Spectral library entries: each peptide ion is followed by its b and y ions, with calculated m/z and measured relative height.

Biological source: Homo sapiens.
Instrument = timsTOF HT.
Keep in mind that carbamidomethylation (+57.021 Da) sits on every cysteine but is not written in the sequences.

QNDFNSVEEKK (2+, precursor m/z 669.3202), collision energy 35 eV
404.25,0.61 = y3
533.29,0.84 = y4
632.36,0.61 = y5
719.39,0.88 = y6
805.35,1.00 = b7
833.44,0.45 = y7
980.50,0.54 = y8
1095.53,0.76 = y9
1209.57,0.71 = y10

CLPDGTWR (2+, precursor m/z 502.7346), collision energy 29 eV
519.27,0.31 = y4
634.29,0.25 = y5
644.27,0.11 = b6
731.35,1.00 = y6
844.43,0.08 = y7

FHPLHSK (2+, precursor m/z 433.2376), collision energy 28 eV
234.14,0.05 = y2
285.13,0.43 = b2
371.20,0.47 = y3
382.19,0.08 = b3
484.29,0.16 = y4
495.27,0.03 = b4
581.34,1.00 = y5
632.33,0.04 = b5
718.40,0.04 = y6

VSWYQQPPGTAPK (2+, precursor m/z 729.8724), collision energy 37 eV
315.20,0.58 = y3
373.19,0.27 = b3
473.27,0.52 = y5
536.25,0.53 = b4
570.32,0.42 = y6
664.31,0.46 = b5
667.38,1.00 = y7
792.37,0.22 = b6
795.44,0.70 = y8
923.49,0.99 = y9
986.47,0.22 = b8
1086.56,0.25 = y10
1144.54,0.22 = b10
1215.58,0.24 = b11
1272.64,0.25 = y11

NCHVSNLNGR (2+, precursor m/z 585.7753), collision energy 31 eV
412.14,0.78 = b3
459.27,0.51 = y4
511.21,0.84 = b4
660.34,0.85 = y6
759.41,0.63 = y7
896.47,1.00 = y8

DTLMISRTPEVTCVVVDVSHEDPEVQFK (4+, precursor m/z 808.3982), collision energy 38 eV
294.18,0.63 = y2
409.22,0.65 = b7^2
422.24,0.66 = y3
564.77,0.37 = y9^2
608.29,0.47 = y10^2
657.82,0.41 = y11^2
715.33,0.58 = y12^2
747.40,0.65 = y6
752.86,0.40 = b13^2
764.87,0.48 = y13^2
802.39,0.84 = b14^2
814.40,0.58 = y14^2
851.93,1.00 = b15^2
862.43,0.29 = y7
863.94,0.86 = y15^2
958.98,0.80 = b17^2
991.47,0.31 = y8
1128.53,0.41 = y9
1215.56,0.32 = y10
1243.64,0.46 = b11

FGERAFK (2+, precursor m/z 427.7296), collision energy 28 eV
294.18,0.16 = y2
334.14,0.07 = b3
365.22,0.10 = y3
490.24,0.23 = b4
521.32,0.12 = y4
561.28,0.31 = b5
650.36,0.13 = y5
707.38,1.00 = y6
708.35,0.26 = b6

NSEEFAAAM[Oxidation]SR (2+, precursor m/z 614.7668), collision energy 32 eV
262.15,0.11 = y2
331.12,0.40 = b3
409.19,0.06 = y3
460.17,0.30 = b4
480.22,0.37 = y4
551.26,0.36 = y5
607.24,0.06 = b5
622.30,1.00 = y6
678.27,0.08 = b6
749.31,0.05 = b7
769.37,0.74 = y7
820.35,0.06 = b8
898.41,0.68 = y8
1027.45,0.32 = y9
1114.48,0.10 = y10

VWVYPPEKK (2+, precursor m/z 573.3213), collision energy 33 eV
275.21,0.10 = y2
286.15,0.67 = b2
385.22,0.08 = b3
404.25,0.20 = y3
501.30,0.30 = y4
598.36,1.00 = y5
761.42,0.75 = y6
860.49,0.43 = y7
999.53,0.14 = b8
1046.57,0.09 = y8